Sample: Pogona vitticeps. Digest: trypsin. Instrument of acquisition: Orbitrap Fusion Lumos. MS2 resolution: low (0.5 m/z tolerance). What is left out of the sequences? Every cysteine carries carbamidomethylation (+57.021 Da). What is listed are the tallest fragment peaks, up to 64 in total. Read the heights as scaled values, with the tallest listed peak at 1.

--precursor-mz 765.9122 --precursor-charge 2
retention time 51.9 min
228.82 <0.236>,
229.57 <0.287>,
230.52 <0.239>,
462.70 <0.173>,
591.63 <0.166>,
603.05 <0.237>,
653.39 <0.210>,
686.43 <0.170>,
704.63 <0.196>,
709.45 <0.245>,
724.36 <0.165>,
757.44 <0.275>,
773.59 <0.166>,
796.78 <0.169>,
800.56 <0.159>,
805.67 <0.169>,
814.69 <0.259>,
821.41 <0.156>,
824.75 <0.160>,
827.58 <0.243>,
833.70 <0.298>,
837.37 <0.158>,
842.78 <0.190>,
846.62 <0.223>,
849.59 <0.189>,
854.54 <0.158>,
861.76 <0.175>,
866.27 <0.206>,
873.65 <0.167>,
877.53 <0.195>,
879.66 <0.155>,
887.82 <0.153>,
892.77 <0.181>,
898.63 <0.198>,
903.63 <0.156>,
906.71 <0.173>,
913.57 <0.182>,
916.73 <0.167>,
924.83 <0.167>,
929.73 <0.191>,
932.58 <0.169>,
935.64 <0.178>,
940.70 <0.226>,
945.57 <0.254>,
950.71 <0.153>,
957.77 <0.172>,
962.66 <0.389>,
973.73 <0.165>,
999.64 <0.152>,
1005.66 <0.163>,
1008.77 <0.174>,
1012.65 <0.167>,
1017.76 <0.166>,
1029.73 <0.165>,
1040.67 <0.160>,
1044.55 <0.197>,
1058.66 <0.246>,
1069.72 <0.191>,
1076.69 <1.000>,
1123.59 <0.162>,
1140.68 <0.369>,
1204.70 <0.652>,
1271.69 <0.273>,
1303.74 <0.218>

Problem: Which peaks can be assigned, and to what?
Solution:
  1076.69 y9+
  1204.70 y10+
  962.66 y8+
  1140.68 b10+
  833.70 y7+
  1271.69 b11+
  945.57 y8-NH3+
  1058.66 y9-H2O+
  827.58 b7+
  603.05 y10++
  940.70 b8+
  1303.74 y11+
  704.63 y6+
  1069.72 b9+
  591.63 y5+

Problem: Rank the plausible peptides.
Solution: LNVKNEELEAMIK - 0.99